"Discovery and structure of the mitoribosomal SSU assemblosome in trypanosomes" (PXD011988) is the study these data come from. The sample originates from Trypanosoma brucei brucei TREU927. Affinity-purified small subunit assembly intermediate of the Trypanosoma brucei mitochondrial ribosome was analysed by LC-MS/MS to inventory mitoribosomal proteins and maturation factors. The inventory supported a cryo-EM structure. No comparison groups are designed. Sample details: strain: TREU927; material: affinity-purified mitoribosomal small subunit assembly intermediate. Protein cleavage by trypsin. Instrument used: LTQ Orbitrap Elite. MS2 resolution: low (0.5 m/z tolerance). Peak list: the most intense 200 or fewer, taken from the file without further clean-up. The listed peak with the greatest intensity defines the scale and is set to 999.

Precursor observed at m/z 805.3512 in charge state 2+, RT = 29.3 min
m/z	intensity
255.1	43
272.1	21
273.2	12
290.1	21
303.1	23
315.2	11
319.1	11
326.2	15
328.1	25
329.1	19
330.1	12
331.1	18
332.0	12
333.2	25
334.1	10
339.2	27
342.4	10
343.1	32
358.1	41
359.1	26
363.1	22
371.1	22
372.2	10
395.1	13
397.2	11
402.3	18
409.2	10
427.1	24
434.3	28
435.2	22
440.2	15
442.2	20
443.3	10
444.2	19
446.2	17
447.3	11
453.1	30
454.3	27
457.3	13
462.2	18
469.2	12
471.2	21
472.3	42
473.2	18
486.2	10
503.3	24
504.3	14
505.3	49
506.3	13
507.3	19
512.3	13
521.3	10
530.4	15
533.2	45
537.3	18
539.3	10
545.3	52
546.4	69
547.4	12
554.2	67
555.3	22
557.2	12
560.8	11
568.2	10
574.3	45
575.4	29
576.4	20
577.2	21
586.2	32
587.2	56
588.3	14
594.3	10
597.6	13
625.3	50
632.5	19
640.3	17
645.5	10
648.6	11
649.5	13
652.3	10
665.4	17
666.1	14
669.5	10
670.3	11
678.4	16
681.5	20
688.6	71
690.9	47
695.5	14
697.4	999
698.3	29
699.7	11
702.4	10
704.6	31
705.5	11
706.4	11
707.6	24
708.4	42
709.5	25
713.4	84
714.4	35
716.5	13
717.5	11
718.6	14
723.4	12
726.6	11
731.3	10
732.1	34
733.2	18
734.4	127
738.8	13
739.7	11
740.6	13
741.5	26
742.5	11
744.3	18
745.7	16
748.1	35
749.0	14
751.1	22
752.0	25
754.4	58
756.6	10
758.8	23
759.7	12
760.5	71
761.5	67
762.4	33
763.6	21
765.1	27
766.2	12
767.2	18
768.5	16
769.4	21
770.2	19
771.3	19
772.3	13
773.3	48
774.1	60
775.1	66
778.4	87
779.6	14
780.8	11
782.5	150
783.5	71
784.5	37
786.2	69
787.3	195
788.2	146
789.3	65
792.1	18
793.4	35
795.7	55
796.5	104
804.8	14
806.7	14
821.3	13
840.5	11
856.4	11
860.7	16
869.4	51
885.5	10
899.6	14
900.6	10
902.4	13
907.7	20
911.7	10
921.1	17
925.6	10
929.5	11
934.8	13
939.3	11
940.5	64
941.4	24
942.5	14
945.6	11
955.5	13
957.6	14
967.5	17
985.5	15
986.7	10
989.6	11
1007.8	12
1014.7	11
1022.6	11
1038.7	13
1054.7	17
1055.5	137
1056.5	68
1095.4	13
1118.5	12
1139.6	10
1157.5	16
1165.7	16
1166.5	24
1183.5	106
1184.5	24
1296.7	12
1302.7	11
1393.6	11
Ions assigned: 697.4 is y12 2+, 1055.5 is y9, 1183.5 is y10, 796.5 is precursor-H2O 2+, 713.4 is a7, 1056.5 is b10, 554.2 is y4, 940.5 is y8, 754.4 is y6, 869.4 is y7, 625.3 is y5, 741.5 is b7, 427.1 is b4, 1166.5 is y10-NH3, 941.4 is y8 isotope, 1184.5 is y10 isotope, 555.3 is b5, 290.1 is y2, 272.1 is y2-H2O, 742.5 is b7 isotope
Peptide call: DTPIQDADEATYDR
Confidence in the match: near certain
Chemical formula: C66H100N18O29 | Theoretical neutral mass: 1608.6904 Da | Explained intensity: 31% | Backbone bonds with an ion: 9 of 13 | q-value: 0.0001 | Source protein: KOW domain-containing protein (Tb03.30P12.320, Q57ZE0) | Residues: 265-278 | Protein's organism: Trypanosoma brucei | Measured neutral mass: 1608.688 Da | Order taken from the database: D1-T2, P3-I4, T11-Y12, D13-R14